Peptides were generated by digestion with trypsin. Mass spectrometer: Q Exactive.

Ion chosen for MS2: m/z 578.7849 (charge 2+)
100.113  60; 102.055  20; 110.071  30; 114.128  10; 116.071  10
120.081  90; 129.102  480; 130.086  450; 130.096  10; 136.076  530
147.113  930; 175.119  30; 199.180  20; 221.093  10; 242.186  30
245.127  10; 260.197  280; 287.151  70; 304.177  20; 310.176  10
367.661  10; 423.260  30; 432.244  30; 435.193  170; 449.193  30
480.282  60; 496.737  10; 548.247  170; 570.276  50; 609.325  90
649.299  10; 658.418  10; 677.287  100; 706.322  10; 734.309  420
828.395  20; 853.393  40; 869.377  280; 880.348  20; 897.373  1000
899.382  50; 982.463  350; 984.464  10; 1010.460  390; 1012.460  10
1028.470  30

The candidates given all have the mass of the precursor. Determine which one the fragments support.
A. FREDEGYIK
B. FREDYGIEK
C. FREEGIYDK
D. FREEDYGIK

(A)

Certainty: confident
Assigned peaks: 147.113: y1, 260.197: y2, 423.260: y3, 480.282: y4, 609.325: y5, 853.393: y7, 304.177: b2, 548.247: b4, 677.287: b5, 734.309: b6, 367.661: b6²⁺, 897.373: b7, 449.193: b7²⁺, 1010.460: b8, 129.102: y1-H2O, 130.086: y1-NH3, 242.186: y2-H2O, 287.151: b2-NH3, 880.348: b7-NH3, 649.299: a5, 869.377: a7, 982.463: a8, 570.276: precursor-NH3²⁺, 221.093: internal GY, 102.055: imm. E, 120.081: imm. F, 136.076: imm. Y